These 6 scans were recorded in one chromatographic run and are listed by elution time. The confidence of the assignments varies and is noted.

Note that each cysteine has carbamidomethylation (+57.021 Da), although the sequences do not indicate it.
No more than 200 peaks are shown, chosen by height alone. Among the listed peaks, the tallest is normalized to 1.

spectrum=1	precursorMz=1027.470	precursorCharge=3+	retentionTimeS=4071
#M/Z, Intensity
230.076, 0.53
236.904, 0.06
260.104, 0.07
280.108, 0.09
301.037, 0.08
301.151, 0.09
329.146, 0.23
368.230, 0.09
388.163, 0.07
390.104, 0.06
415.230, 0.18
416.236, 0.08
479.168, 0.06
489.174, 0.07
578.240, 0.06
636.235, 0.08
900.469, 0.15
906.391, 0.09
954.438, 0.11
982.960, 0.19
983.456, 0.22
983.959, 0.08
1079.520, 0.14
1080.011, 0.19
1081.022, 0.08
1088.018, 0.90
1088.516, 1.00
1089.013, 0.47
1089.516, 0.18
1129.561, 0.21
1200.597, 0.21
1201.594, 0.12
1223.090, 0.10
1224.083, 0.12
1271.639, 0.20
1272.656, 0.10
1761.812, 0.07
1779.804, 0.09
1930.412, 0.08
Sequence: N[Deamidated]NVCFGGGVPIGGACNSFAAGTATNRNPGNK
Est. probability: 65%
Runners-up: NN[Deamidated]VCFGGGVPIGGACNSFAAGTATNRNPGNK 20%
Peaks accounted for, taking the likeliest candidate:
230.076 → b2
260.104 → int VC
301.151 → a3
329.146 → b3
415.230 → y4
416.236 → y4 M+1
489.174 → b4
636.235 → b5
900.469 → y8
906.391 → b9
954.438 → y19^2
982.960 → y20^2
983.456 → y20^2 M+1
983.959 → y20^2 M+2
1079.520 → y22-NH3^2
1088.018 → y22^2
1088.516 → y22^2 M+1
1089.013 → y22^2 M+2
1089.516 → y22^2 M+3
1129.561 → y11
1200.597 → y12
1201.594 → y12 M+1
1223.090 → y26^2
1271.639 → y13
1761.812 → y17-H2O
1779.804 → y17

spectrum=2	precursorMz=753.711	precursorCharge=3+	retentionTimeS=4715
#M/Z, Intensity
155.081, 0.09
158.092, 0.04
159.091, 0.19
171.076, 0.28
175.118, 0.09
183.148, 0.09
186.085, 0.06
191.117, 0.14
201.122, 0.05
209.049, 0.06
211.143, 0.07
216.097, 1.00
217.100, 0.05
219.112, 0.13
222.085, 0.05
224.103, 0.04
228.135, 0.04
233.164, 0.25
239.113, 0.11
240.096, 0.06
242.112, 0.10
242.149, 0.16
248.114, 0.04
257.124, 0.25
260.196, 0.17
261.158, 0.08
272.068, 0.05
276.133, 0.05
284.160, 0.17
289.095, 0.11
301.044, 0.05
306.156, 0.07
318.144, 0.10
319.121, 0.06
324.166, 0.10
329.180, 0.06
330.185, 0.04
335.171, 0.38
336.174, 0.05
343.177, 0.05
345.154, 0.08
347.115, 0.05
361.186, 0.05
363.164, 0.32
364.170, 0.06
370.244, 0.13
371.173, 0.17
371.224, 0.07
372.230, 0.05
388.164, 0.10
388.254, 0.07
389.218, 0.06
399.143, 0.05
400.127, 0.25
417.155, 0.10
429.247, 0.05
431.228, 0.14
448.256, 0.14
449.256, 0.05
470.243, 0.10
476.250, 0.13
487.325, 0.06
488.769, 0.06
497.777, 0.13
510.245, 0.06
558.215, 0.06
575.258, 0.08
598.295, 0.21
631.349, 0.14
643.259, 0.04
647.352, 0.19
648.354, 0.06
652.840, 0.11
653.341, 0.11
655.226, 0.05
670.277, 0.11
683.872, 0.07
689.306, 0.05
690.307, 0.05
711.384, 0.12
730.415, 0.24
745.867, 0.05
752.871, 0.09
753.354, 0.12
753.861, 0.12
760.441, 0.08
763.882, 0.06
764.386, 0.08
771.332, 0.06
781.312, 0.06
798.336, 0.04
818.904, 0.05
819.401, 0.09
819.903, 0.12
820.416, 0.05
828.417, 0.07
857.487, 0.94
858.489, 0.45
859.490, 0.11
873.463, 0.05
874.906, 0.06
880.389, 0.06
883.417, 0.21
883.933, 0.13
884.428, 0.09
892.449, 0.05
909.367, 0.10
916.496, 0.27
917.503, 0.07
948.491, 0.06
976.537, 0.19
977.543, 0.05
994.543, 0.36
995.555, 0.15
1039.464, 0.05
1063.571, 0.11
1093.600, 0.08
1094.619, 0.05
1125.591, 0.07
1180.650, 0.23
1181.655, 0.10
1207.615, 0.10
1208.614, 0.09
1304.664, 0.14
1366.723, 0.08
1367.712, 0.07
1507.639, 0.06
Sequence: SGAFLQQCWSVHPLCVQIK via the M+1 peak
Est. probability: 99%
Peaks accounted for:
159.091 → imm W
216.097 → b3
217.100 → b3 M+1
260.196 → y2
276.133 → int GAF
306.156 → int SVH-H2O
324.166 → int SVH
335.171 → a4
336.174 → a4 M+1
345.154 → b4-H2O
363.164 → b4
364.170 → b4 M+1
370.244 → y3-H2O
371.173 → int PLC
371.224 → y3-NH3
388.164 → int CVQ
388.254 → y3
389.218 → int FLQ
417.155 → int QQC
429.247 → y7^2
448.256 → a5
449.256 → a5 M+1
470.243 → int PLCV
476.250 → b5
487.325 → y4
497.777 → y8^2
510.245 → int WSVH
647.352 → y5
648.354 → y5 M+1
683.872 → y11^2
711.384 → int PLCVQI
760.441 → y6
763.882 → y12^2
764.386 → y12^2 M+1
818.904 → y13-H2O^2
819.401 → y13-NH3^2
819.903 → y13-NH3^2 M+1
857.487 → y7
858.489 → y7 M+1
859.490 → y7 M+2
883.417 → y14-NH3^2
948.491 → y15^2
994.543 → y8
995.555 → y8 M+1
1093.600 → y9
1180.650 → y10
1181.655 → y10 M+1
1366.723 → y11

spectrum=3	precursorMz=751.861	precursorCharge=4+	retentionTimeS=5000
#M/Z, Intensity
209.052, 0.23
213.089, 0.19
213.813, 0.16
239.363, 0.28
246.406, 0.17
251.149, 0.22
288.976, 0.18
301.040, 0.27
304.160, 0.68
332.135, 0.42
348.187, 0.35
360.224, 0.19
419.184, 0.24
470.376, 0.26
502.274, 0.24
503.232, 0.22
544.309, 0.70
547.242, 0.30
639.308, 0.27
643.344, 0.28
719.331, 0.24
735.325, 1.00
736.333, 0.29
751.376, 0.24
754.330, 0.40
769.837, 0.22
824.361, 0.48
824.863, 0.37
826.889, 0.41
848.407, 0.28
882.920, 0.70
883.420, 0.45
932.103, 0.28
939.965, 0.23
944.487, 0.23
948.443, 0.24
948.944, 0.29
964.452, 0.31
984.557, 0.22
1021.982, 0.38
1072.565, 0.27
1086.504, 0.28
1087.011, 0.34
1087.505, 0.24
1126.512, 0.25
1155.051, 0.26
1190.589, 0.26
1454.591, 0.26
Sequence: LPGVEQ[Deamidated]AHSCFGRPDIIMFISTQDER
Est. probability: 55%
Runners-up: LPGVEQAHSCFGRPDIIMFISTQDER via the M+1 peak 20%
Peaks accounted for, taking the likeliest candidate:
304.160 → y2
419.184 → y3
547.242 → y4
735.325 → y6
736.333 → y6 M+1
826.889 → b15^2
848.407 → y7
932.103 → y24^3
939.965 → b17^2
964.452 → y25^3
1086.504 → y18^2
1087.011 → y18^2 M+1
1087.505 → y18^2 M+2
1126.512 → y9
1155.051 → y19^2

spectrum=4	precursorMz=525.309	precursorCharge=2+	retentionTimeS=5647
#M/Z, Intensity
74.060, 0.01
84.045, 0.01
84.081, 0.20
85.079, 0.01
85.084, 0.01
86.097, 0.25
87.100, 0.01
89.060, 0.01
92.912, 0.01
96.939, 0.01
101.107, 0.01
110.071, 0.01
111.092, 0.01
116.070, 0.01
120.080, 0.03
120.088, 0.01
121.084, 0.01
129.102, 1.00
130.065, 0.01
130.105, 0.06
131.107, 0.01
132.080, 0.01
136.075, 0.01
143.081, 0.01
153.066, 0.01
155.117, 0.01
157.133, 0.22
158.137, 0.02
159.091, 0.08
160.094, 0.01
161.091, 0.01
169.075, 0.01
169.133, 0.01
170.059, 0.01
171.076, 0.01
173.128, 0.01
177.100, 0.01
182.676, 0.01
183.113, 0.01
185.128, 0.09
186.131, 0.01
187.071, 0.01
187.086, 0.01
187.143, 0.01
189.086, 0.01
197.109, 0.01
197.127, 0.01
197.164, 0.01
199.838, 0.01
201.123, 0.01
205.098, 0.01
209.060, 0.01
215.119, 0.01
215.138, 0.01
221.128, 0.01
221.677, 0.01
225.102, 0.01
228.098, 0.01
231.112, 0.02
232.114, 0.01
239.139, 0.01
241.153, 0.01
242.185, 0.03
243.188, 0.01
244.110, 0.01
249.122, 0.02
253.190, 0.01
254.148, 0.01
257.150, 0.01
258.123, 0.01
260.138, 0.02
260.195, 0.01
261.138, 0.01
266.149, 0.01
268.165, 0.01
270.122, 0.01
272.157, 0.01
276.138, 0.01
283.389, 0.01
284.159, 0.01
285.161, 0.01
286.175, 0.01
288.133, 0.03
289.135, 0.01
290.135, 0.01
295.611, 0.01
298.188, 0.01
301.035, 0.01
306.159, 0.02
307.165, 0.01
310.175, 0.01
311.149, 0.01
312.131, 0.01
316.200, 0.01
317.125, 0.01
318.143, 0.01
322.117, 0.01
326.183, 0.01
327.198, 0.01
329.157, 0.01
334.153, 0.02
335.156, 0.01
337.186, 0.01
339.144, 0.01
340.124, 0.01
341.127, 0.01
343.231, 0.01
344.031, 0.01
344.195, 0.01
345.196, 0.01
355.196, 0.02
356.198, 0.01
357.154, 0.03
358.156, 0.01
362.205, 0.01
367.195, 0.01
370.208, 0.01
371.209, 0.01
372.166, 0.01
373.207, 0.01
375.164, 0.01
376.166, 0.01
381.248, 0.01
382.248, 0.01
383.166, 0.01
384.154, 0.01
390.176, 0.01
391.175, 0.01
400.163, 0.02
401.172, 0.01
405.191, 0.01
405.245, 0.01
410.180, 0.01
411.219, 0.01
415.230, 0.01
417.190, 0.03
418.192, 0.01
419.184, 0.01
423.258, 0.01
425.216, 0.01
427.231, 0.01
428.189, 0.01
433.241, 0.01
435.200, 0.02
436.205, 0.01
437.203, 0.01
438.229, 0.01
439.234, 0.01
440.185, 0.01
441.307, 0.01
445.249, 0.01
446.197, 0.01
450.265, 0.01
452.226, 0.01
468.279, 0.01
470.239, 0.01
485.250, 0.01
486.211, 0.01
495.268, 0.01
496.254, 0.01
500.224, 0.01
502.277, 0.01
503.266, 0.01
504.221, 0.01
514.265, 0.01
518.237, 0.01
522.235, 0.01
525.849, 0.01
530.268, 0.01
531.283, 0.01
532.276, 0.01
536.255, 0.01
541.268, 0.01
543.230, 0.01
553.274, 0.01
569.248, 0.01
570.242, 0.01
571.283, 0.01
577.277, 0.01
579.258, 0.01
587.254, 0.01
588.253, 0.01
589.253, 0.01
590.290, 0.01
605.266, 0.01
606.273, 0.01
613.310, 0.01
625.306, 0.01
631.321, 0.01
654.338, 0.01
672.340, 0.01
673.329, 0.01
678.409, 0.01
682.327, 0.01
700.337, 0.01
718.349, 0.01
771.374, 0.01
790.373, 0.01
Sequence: unidentified

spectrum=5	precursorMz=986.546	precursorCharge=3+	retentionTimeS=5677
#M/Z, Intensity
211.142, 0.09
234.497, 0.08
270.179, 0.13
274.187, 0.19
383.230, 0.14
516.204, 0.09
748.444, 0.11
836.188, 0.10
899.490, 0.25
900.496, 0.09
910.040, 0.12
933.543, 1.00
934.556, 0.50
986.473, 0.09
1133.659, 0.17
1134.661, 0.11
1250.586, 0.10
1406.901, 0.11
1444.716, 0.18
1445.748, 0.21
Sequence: TKPTASAFLQGPPSPLMVSLPAPPVSPLR via the M+1 peak
Est. probability: 60%
Peaks accounted for:
211.142 → int PL
383.230 → y7^2
748.444 → y7-NH3
899.490 → b9-H2O
900.496 → b9-H2O M+1
933.543 → y9
1133.659 → y11
1134.661 → y11 M+1

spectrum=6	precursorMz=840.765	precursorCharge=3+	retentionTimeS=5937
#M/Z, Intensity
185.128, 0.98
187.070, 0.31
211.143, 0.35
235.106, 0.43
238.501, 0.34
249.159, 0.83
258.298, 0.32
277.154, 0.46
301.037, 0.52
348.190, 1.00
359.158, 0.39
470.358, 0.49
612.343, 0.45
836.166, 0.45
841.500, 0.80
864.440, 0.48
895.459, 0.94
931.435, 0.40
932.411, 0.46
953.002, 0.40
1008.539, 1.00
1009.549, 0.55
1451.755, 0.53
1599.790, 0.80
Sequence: IAYLTTEQFTNEVINSIRYDK via the M+2 peak
Est. probability: 85%
Peaks accounted for:
185.128 → b2
348.190 → b3
895.459 → y7
1008.539 → y8
1009.549 → y8 M+1
1451.755 → y12

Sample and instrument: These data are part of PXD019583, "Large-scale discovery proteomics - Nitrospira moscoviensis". Species sampled: Nitrospira moscoviensis. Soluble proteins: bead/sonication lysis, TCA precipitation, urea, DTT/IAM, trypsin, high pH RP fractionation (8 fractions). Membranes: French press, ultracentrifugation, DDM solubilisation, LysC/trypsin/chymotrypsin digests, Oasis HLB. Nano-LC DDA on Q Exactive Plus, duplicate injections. Experimental condition: run type: fraction series; strain: M-1; genome: NZ_CP011801.1; material: cells; medium: NOB mineral salts medium with nitrite; setting: membrane bioreactor, steady state; extract: soluble protein fraction, high pH reversed-phase fractionated; fraction: high pH fraction 8. Peptides were generated by digestion with trypsin.